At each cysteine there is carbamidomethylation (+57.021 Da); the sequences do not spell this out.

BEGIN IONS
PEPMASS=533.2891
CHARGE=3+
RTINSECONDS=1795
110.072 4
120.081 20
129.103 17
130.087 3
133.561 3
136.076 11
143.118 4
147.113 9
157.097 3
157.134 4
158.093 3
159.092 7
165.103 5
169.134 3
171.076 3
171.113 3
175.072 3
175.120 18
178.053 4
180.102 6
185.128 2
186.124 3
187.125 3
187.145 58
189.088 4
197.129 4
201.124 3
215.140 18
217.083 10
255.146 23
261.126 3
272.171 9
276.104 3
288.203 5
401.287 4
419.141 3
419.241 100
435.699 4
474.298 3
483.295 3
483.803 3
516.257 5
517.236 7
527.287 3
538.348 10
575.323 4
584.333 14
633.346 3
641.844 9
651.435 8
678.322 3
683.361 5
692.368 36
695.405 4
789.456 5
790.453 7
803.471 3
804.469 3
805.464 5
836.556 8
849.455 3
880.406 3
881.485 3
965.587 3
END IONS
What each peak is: y1 +R at 175.12; y2 +L at 288.20; y3 +I at 401.29; y4 +H at 538.35; y5 +L at 651.44; y7 +GK at 836.56; y8 +E at 965.59; y8²⁺ at 483.30; y10²⁺ +SD at 584.33; y11²⁺ +D at 641.84; y12²⁺ +T at 692.37; b2 +TL at 215.14; y1-NH3 at 158.09; y8-H2O²⁺ at 474.30; y10-H2O²⁺ at 575.32; y12-H2O²⁺ at 683.36; b2-H2O at 197.13; a2 at 187.15; prec-H2O³⁺ at 527.29; int(TDSD) at 419.14; immonium H at 110.07
Peptide matches:
  TLTDSDEGKLHILR [very strong]
Formula: C68H116N20O24
Calculated mass: 1596.8471 Da
Precursor mass error: -1.0 ppm
Matched intensity: 40%
Bond coverage: 10 of 13
Species: Danio rerio

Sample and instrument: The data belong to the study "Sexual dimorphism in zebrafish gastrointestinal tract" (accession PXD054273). Organism of origin: Danio rerio. Label-free proteomics of the zebrafish gastrointestinal tract to identify proteins underlying sexual dimorphism in digestion, absorption and drug metabolism. Sample conditions: material: gastrointestinal tract. Digestion protease: trypsin. The instrument in this experiment was Q Exactive HF; ions were fragmented by HCD.